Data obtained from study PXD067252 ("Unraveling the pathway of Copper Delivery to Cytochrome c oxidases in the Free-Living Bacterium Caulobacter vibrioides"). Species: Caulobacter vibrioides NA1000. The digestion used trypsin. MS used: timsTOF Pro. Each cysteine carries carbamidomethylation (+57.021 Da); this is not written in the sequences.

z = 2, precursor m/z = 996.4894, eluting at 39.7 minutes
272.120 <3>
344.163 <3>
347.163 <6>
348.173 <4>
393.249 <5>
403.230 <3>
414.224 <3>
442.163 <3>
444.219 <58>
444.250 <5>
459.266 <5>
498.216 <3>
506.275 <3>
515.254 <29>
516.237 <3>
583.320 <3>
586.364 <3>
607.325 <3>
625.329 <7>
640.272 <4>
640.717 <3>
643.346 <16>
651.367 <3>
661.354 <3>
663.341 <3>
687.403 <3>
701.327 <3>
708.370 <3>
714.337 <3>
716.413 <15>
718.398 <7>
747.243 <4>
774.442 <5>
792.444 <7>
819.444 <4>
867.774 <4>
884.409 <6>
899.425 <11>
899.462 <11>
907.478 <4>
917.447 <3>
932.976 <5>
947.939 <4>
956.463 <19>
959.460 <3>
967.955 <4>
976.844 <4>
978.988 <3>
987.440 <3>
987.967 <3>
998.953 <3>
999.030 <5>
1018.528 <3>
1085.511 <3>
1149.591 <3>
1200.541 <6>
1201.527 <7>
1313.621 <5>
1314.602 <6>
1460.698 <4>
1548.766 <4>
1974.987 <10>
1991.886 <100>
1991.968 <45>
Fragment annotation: 444.219 y4 | 1991.968 prec | 515.254 y5 | 956.463 y9 | 899.425 y8 | 792.444 b7 | 1200.541 y11 | 347.163 y3 | 1313.621 y12 | 774.442 b7-18 | 1548.766 b14 | 907.478 b8 | 661.354 b6-18 | 1085.511 y10 | 987.967 prec-17^2+ | 1018.528 b9-18 | 701.327 y6
Sequence: LLTTSYLDEGPTWAPN[Deamidated]GR, 95%
PTMs: deamidation on N16
Theoretical neutral mass: 1990.9636 Da
Mass error: +0.3 ppm
Matched intensity: 41%
Backbone bonds with an ion: 9 of 17
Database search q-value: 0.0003
Protein match: Tol-Pal system protein TolB (tolB, Q9A3H4)
Position in protein: 371-388
Taxon: Caulobacter vibrioides
Observed mass: 1990.964 Da
Order taken from the database: L1-Y6, P11-T12, N16-R18